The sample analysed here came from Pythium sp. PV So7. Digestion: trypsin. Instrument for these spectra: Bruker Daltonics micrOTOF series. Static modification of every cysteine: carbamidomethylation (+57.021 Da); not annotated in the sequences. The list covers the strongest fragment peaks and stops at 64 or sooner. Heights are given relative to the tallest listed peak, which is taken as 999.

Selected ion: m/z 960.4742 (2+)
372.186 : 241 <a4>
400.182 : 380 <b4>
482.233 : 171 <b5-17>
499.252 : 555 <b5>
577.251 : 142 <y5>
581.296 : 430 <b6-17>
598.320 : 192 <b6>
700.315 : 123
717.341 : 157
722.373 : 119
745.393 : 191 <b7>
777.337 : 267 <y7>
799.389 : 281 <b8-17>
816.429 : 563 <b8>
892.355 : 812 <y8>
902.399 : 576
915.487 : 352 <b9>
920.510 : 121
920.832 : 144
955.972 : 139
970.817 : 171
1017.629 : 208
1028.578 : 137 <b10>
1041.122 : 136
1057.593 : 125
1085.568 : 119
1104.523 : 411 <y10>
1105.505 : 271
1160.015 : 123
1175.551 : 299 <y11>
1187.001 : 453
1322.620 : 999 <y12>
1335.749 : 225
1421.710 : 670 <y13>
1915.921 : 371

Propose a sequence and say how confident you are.
#1 ANDVVVFAVLDAEEGESR: 0.99

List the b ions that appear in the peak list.
b4, b5, b6, b7, b8, b9 and b10.

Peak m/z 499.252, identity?
m/z 499.252 is labelled b5, which refers to the first 5 residues (ANDVV), charge 1+.